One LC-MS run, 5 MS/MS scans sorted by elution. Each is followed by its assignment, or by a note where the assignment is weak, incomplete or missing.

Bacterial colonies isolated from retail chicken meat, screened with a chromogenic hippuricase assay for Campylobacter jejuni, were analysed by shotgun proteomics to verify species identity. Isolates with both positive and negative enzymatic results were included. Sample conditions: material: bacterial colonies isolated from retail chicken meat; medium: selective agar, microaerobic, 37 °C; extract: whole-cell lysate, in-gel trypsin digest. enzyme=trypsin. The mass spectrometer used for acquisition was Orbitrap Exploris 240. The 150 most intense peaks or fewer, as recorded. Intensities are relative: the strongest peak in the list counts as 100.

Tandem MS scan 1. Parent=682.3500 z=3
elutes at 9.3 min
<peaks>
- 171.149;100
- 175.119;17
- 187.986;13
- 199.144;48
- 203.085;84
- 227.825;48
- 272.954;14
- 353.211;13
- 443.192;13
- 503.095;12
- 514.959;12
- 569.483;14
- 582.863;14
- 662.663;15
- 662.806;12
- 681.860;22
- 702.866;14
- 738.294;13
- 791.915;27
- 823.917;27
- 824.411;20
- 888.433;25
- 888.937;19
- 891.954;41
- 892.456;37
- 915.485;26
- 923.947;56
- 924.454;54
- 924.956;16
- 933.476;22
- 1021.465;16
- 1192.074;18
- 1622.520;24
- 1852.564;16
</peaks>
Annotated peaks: a2 (171.149), y18^2+ (923.947), y18^2+ isotope (924.454), b2 (199.144), y18-CH4SO^2+ (891.954), y18-CH4SO^2+ isotope (892.456), y16-CH4SO^2+ (791.915), y16^2+ (823.917), y17^2+ (888.433), y16^2+ isotope (824.411), y17^2+ isotope (888.937), y18^2+ 2nd isotope (924.956), y13^2+ (702.866)
Call: VVAEGGQPASARDELM(ox)GITK 0.60; or something unlisted 0.40
Observed mass: 2044.028 Da

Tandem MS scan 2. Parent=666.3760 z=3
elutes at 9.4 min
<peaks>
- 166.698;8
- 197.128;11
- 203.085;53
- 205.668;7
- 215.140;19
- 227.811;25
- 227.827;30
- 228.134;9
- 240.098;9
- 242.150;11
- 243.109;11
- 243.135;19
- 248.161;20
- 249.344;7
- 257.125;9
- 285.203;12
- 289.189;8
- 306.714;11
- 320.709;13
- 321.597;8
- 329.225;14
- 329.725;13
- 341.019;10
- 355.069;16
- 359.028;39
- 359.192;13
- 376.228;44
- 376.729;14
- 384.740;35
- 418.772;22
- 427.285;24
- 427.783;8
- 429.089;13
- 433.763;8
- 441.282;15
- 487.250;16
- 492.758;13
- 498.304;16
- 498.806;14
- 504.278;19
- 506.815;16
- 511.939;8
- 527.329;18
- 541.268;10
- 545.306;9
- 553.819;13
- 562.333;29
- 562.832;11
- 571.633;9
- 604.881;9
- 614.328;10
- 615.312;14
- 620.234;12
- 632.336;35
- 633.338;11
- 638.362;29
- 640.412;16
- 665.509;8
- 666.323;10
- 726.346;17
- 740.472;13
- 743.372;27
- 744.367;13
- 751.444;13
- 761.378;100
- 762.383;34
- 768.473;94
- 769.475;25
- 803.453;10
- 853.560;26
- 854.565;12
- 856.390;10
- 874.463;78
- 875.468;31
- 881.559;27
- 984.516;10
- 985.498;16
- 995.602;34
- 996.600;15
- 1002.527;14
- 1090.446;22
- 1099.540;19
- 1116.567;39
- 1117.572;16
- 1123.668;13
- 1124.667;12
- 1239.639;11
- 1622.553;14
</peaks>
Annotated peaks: y6 (761.378), b6 (768.473), y7 (874.463), b6-NH3^2+ (376.228), y9 (1116.567), b6^2+ (384.740), y5 (632.336), b8 (995.602), y6 isotope (762.383), y7 isotope (875.468), b9^2+ (562.333), y6-H2O (743.372), b7 (881.559), a7 (853.560), b6 isotope (769.475), y2 (248.161), y9-NH3 (1099.540), internal LE (243.135), internal LE-CO (215.140), y4 (504.278), b4 (527.329), b8^2+ (498.304), y9 isotope (1117.572), y4-NH3 (487.250), b5 (640.412), y8-NH3 (985.498), b7^2+ (441.282), b8 isotope (996.600), y8 (1002.527), b8^2+ isotope (498.806), y5-NH3 (615.312), b6-NH3^2+ isotope (376.729), b9 (1123.668), y8-H2O^2+ (492.758), b5^2+ (320.709), b6-NH3 (751.444), y3-NH3 (359.192), b9-NH3^2+ (553.819), a7 isotope (854.565), b2 (285.203), b9 isotope (1124.667), b9^2+ isotope (562.832), internal NQ (243.109), y5 isotope (633.338), internal LQ (242.150), y8-H2O (984.516), y5-H2O (614.328), internal QQ (257.125), internal IN (228.134)
Call: KRLELQINQLEQQQTK 0.99
Precursor mass error: -0.2 ppm | Matched intensity: 66% | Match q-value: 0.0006 | Observed mass: 1996.106 Da

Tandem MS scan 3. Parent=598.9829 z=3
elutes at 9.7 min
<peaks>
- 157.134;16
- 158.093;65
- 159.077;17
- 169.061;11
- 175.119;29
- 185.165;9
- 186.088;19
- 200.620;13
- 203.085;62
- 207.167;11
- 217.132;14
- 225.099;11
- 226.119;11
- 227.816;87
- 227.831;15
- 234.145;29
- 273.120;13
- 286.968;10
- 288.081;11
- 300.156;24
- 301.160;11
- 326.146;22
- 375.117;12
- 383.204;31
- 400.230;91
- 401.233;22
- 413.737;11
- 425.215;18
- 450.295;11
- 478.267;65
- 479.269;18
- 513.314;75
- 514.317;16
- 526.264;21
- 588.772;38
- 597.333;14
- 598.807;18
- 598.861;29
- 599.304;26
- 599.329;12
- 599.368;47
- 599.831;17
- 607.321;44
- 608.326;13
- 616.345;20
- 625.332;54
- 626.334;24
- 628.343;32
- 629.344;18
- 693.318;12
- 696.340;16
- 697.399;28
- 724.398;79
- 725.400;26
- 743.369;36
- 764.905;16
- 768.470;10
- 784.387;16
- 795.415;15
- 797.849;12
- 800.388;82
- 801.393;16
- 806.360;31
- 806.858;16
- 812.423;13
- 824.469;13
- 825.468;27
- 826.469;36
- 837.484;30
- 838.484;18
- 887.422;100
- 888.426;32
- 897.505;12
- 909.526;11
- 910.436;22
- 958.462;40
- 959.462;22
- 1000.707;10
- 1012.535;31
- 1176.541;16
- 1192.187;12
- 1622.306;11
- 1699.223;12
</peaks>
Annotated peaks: y8 (887.422), y3 (400.230), y7 (800.388), b7 (724.398), y4 (513.314), y1-NH3 (158.093), b6 (625.332), b6-H2O (607.321), y9 (958.462), y6 (743.369), y5 (628.343), y8 isotope (888.426), y3-NH3 (383.204), b8 (837.484), y1 (175.119), b7 isotope (725.400), b6 isotope (626.334), y3 isotope (401.233), b3 (326.146), y9 isotope (959.462), b5 (526.264), b8 isotope (838.484), y5 isotope (629.344), b4 (425.215), internal AS (159.077), y7 isotope (801.393), y4 isotope (514.317), y15-NH3^2+ (795.415), a6 (597.333), y3^2+ (200.620), b6-H2O isotope (608.326), internal SGDD (375.117), internal GDD (288.081), internal PQ (226.119), internal SH (225.099)
Call: TSHVTVVLASGDDLPQR 0.99
Precursor mass error: -0.2 ppm | Matched intensity: 53% | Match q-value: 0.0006 | Observed mass: 1793.927 Da

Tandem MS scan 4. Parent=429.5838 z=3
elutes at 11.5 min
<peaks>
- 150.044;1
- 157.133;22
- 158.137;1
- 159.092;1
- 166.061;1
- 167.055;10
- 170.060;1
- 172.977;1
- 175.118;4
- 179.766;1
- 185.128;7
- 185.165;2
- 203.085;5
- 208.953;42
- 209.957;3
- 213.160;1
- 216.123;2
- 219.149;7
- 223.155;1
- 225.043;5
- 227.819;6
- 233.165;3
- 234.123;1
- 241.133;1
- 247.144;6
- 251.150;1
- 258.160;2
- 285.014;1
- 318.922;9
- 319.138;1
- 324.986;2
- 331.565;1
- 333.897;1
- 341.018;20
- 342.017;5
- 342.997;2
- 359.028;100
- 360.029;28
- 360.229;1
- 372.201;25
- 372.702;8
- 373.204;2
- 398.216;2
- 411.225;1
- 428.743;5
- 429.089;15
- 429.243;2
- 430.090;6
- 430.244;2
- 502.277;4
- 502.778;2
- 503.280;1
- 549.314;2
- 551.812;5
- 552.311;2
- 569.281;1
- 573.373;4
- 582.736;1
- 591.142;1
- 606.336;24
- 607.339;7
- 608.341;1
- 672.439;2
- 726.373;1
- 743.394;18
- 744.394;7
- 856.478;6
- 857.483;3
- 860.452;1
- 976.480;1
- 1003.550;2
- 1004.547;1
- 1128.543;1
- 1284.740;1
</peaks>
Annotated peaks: y6^2+ (372.201), y5 (606.336), a2 (157.133), y6 (743.394), y6^2+ isotope (372.702), y6 isotope (744.394), y5 isotope (607.339), b2 (185.128), y7 (856.478), y9^2+ (551.812), y8^2+ (502.277), y1 (175.118), y7 isotope (857.483), y9^2+ isotope (552.311), y8 (1003.550), y6^2+ 2nd isotope (373.204), y4 (549.314), internal FIH (398.216), y8^2+ isotope (502.778), internal LVF (360.229), a2 isotope (158.137), y8 isotope (1004.547), y5 2nd isotope (608.341), internal GFN (319.138), y6-NH3 (726.373), y8^2+ 2nd isotope (503.280)
Call: ALVFIHGFNIR 0.99
Precursor mass error: +0.0 ppm | Matched intensity: 34% | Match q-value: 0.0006 | Observed mass: 1285.730 Da

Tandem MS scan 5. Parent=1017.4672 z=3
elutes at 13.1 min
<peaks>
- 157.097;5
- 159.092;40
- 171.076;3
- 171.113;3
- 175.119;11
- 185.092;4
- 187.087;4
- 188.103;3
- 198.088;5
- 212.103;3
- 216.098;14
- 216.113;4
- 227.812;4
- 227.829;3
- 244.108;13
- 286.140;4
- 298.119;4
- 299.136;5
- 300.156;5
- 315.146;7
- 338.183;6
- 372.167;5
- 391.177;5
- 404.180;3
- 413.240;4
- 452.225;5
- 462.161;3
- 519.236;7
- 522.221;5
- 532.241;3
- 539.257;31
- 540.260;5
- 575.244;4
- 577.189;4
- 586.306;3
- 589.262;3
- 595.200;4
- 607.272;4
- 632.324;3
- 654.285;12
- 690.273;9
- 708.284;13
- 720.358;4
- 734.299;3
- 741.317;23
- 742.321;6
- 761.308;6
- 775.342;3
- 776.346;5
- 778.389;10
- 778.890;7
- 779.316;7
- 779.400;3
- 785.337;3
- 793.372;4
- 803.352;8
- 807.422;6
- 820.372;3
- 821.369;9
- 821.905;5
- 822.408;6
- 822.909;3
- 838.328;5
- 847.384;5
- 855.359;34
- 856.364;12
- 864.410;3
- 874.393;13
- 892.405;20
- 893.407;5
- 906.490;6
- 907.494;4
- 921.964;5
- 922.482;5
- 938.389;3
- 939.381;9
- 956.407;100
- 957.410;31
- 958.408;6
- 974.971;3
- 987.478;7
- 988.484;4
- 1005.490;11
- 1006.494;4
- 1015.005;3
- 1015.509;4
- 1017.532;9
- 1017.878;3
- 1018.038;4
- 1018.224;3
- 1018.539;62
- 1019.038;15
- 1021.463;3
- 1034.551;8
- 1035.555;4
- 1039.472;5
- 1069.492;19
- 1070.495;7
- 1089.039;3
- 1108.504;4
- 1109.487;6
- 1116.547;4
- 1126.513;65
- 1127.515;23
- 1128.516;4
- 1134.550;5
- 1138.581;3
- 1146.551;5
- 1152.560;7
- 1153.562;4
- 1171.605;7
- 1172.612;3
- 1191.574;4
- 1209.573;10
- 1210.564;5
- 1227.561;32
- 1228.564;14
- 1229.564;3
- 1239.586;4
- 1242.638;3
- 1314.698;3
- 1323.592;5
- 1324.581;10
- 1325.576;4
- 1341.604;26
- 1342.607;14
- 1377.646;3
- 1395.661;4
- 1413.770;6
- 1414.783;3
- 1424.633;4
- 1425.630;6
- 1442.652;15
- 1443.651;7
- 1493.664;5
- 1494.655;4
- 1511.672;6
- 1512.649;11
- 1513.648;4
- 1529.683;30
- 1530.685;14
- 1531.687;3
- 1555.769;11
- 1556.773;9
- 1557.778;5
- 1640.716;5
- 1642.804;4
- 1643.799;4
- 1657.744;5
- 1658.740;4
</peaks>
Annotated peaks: imm(W) (159.092), y1 (175.119), y14 (1555.769), y14^2+ (778.389), y14 isotope (1556.773), y9 (1034.551), y10 (1171.605), y14^2+ isotope (778.890), y7 (807.422), y8 (906.490), b8-CH4SO (958.408), y15^2+ isotope (822.408), a2 (157.097), y15^2+ (821.905), y14 2nd isotope (1557.778), b3 (299.136), y17^2+ (921.964), y15 (1642.804), y15 isotope (1643.799), y18^2+ isotope (1015.509), b2 (185.092), y9 isotope (1035.555), y8 isotope (907.494), y10^2+ (586.306), y15^2+ 2nd isotope (822.909), y11 (1242.638), y10 isotope (1172.612), y18^2+ (1015.005)
Call: SPNM(ox)QWDFWSLSPESAHQVAYLMGPR 0.85; or something unlisted 0.15
Precursor mass error: -1.7 ppm | Matched intensity: 15% | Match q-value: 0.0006 | Observed mass: 3049.380 Da